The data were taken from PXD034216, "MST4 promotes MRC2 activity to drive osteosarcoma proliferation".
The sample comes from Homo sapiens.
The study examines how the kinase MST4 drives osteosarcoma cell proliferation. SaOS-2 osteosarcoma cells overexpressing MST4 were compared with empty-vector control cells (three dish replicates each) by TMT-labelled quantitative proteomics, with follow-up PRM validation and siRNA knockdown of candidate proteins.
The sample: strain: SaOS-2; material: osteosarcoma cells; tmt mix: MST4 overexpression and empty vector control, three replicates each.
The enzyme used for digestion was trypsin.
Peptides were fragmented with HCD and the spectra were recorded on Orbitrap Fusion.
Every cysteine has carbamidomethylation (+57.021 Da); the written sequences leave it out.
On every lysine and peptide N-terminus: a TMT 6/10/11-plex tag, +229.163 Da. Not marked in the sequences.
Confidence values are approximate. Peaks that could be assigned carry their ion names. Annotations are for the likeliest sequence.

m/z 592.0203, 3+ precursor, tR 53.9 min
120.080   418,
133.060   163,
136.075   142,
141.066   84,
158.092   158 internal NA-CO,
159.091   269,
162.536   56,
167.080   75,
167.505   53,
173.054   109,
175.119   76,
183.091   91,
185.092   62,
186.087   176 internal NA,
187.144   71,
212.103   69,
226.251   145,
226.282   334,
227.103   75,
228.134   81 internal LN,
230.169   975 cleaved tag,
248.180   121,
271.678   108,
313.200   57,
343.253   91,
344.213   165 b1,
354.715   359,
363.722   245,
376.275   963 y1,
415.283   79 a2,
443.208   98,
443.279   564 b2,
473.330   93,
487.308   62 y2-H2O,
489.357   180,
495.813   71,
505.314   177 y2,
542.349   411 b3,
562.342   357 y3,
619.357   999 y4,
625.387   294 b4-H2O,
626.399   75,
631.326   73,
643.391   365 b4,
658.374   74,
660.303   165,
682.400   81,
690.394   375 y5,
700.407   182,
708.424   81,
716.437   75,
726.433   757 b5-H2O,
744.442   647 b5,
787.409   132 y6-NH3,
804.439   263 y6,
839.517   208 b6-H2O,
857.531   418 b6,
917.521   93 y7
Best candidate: NVVTTLLNAGGEK (confidence 0.99)
Modifications: only the fixed ones
Mass error: -0.6 ppm
Matched intensity: 66%
Protein: BRCA2-interacting transcriptional repressor EMSY (EMSY, Q7Z589)
Location: 598-610
Species: Homo sapiens
Order not fixed by the main ion series: none